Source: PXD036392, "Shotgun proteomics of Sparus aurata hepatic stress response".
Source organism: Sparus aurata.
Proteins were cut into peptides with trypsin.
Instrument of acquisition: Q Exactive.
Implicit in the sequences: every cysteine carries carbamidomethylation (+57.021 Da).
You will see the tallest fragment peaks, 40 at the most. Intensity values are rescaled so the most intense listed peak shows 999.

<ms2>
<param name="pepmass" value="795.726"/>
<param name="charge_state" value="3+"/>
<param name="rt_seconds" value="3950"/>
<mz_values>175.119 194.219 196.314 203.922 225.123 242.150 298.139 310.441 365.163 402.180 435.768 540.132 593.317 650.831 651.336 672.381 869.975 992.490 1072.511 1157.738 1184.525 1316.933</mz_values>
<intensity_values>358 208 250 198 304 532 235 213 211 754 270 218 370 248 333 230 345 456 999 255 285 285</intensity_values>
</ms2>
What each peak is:
1072.511	y18^2+
402.180	b3
242.150	b2
992.490	y17^2+
593.317	y10^2+
175.119	y1
651.336	y11^2+ 13C
225.123	b2-17
435.768	y7^2+
650.831	y11^2+
Sequence: IQCLQQQADDAEDRAQVLQR
Assignment confidence: probable, 90%
Formula: C96H161N33O36S; Matched intensity: 61%; Cleavages seen: 6 of 19; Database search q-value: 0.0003; Taxon: Sparus aurata; Measured neutral mass: 2384.156 Da; Stretches of unproven order: I1-Q2, L4-D9, A11-D13, R14-Q19